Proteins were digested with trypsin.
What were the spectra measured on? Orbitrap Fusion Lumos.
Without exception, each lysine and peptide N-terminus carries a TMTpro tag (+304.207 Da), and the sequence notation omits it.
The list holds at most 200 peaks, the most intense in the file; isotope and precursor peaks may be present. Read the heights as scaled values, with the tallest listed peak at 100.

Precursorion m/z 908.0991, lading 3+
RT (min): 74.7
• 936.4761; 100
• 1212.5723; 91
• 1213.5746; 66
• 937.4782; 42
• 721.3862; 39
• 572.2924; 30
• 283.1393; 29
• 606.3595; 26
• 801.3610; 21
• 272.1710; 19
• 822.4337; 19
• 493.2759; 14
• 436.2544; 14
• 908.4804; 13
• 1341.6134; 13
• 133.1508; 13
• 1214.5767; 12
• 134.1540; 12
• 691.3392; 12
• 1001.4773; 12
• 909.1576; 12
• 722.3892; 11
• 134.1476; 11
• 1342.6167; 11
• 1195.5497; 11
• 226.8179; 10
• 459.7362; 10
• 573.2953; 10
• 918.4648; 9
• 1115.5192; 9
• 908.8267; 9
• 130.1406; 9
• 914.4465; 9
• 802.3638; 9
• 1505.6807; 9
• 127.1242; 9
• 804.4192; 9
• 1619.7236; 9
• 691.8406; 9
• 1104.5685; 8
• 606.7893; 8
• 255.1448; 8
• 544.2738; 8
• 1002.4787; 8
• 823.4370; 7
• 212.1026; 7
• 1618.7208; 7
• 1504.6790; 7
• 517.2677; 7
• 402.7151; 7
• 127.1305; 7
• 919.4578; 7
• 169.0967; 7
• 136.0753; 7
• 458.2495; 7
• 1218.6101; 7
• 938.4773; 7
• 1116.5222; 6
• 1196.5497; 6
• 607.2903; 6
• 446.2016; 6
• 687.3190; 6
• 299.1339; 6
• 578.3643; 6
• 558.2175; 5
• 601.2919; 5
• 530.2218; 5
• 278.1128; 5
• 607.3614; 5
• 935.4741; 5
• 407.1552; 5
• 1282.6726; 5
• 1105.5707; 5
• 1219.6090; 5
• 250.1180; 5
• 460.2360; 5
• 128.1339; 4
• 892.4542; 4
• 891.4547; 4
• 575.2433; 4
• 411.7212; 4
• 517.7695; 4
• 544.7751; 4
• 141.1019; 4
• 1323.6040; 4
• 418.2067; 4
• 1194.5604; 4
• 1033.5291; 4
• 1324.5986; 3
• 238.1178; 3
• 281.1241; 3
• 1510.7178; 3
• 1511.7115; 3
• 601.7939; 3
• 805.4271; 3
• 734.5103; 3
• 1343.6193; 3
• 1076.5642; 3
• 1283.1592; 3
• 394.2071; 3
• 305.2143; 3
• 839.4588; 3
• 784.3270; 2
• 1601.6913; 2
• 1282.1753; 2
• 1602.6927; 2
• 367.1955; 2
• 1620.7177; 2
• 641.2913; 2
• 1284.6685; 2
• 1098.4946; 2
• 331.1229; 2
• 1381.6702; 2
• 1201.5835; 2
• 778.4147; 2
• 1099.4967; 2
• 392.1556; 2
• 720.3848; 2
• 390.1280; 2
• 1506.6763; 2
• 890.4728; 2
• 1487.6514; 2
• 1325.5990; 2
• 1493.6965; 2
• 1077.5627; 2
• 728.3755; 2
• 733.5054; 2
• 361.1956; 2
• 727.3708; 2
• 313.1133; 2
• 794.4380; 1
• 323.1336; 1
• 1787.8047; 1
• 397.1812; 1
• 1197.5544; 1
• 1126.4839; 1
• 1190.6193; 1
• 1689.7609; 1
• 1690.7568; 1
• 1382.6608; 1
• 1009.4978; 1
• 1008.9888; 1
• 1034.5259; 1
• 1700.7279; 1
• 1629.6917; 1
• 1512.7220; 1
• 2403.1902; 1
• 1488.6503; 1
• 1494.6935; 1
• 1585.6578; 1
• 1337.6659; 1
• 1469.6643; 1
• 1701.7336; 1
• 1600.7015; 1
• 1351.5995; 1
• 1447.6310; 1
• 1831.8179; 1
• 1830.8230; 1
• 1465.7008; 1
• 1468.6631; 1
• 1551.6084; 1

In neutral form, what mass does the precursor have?
2721.275 Da, from (m/z − 1.00728) × 3.

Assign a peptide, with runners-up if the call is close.
MGIDTNPANYEPNSINDNWPR
ID confidence: almost certain, 99%

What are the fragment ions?
tag reporter	127.1242
tag reporter	127.1305
tag reporter	128.1339
tag reporter	130.1406
tag reporter	133.1508
tag reporter	134.1476
tag reporter	134.1540
Y immonium	136.0753
internal PA-CO	141.1019
internal PA	169.0967
internal NP	212.1026
internal NY-CO	250.1180
y2-NH3	255.1448
y2	272.1710
internal NY	278.1128
internal PNS-H2O	281.1241
internal NPA	283.1393
internal PNS	299.1339
intact tag	305.2143
internal DTN-H2O	313.1133
internal DTN	331.1229
internal NPAN	397.1812
internal NYE	407.1552
b1	436.2544
internal PANY	446.2016
y3	458.2495
b2	493.2759
y4	572.2924
y4 isotope	573.2953
internal PANYE	575.2433
a3	578.3643
b3	606.3595
y10++	606.7893
y10++ isotope	607.2903
b3 isotope	607.3614
internal PNSIND	641.2913
y5	687.3190
b4	721.3862
b4 isotope	722.3892
a5	794.4380
y6	801.3610
y6 isotope	802.3638
b5-H2O	804.4192
b5-H2O isotope	805.4271
b5	822.4337
b5 isotope	823.4370
a6	908.4804
y7	914.4465
b6-H2O	918.4648
b6	936.4761
b6 isotope	937.4782
b6 2nd isotope	938.4773
y8	1001.4773
y8 isotope	1002.4787
b7	1033.5291
b7 isotope	1034.5259
a8	1076.5642
a8 isotope	1077.5627
y9-NH3	1098.4946
y9-NH3 isotope	1099.4967
b8	1104.5685
b8 isotope	1105.5707
y9	1115.5192
y9 isotope	1116.5222
a9	1190.6193
y10-H2O	1194.5604
y10-NH3	1195.5497
y10-NH3 isotope	1196.5497
y10-NH3 2nd isotope	1197.5544
b9-NH3	1201.5835
y10	1212.5723
y10 isotope	1213.5746
y10 2nd isotope	1214.5767
b9	1218.6101
b9 isotope	1219.6090
y11-H2O	1323.6040
y11-H2O isotope	1324.5986
y11-H2O 2nd isotope	1325.5990
y11	1341.6134
y11 isotope	1342.6167
y11 2nd isotope	1343.6193
b10	1381.6702
y12-NH3	1487.6514
y12-NH3 isotope	1488.6503
b11-NH3	1493.6965
b11-NH3 isotope	1494.6935
y12	1504.6790
y12 isotope	1505.6807
y12 2nd isotope	1506.6763
b11	1510.7178
b11 isotope	1511.7115
b11 2nd isotope	1512.7220
y13-H2O	1600.7015
y13-NH3	1601.6913
y13-NH3 isotope	1602.6927
y13	1618.7208
y13 isotope	1619.7236
y13 2nd isotope	1620.7177
y14	1689.7609
y14 isotope	1690.7568

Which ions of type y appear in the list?
y2, y3, y4, y5, y6, y7, y8, y9, y10, y11, y12, y13 and y14.

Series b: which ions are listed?
b1, b2, b3, b4, b5, b6, b7, b8, b9, b10 and b11.

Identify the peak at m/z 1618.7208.
The m/z 1618.7208 peak is y13, meaning the last 13 residues (NYEPNSINDNWPR), charge 1+.